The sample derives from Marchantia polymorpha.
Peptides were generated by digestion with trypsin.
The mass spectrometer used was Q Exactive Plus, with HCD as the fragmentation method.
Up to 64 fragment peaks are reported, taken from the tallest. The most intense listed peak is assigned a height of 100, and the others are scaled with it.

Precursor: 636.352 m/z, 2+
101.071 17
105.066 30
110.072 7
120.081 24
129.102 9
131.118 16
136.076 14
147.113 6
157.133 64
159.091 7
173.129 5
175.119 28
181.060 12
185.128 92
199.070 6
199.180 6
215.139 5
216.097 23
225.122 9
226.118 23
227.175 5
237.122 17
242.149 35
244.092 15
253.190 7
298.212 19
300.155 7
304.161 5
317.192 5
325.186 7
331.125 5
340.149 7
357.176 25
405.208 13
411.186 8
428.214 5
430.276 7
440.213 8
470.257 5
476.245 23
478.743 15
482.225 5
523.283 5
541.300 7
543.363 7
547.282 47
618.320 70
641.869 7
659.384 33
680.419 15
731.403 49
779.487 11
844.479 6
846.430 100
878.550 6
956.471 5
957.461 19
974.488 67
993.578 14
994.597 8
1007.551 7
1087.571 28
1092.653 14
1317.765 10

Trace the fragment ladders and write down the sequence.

A neutral mass of 1270.689 Da follows from the precursor at m/z 636.352 with charge 2+.

y ladder, starting at 19.018 for water plus a proton, read from the C-terminus:
y1 175.119: +156.101 = R
y2 304.161: +129.042 = E
y3 405.208: +101.047 = T
y4 476.245: +71.037 = A
y5 547.282: +71.037 = A
y6 618.320: +71.038 = A
y7 731.403: +113.083 = L/I
y8 846.430: +115.027 = D
y9 974.488: +128.058 = Q
y10 1087.571: +113.083 = L/I
Whole peptide (MH+) minus the last y ion: 184.13 = a gap, perhaps A + L/I

b fragments, read from the N-terminus, starting with one proton (1.007):
b2 185.128: +184.121 = a gap, perhaps A + L/I
b3 298.212: +113.084 = L/I
b5 541.300: +243.088 = a gap, perhaps D + Q, or E + N, or G + W

The steps fix [184.121]LQDLAAATER, where a mass stands for residues that they leave open. L = Leu or Ile.

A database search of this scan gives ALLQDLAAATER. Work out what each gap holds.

Gap 184.121 -> AL (184.121)
Peptide mass: 1270.688 Da (calculated).

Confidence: 99%
What each peak is:
101.071 → imm. Q
157.133 → a2+
175.119 → y1+
185.128 → b2+
199.180 → int. LL-CO
216.097 → int. QD-CO
227.175 → int. LL
242.149 → int. LQ
244.092 → int. QD
298.212 → b3+
300.155 → int. DLA
304.161 → y2+
357.176 → int. LQD
405.208 → y3+
428.214 → int. QDLA
470.257 → int. LLQD
476.245 → y4+
478.743 → y9-H2O++
523.283 → b5-H2O+
541.300 → b5+
547.282 → y5+
618.320 → y6+
731.403 → y7+
846.430 → y8+
956.471 → y9-H2O+
957.461 → y9-NH3+
974.488 → y9+
1087.571 → y10+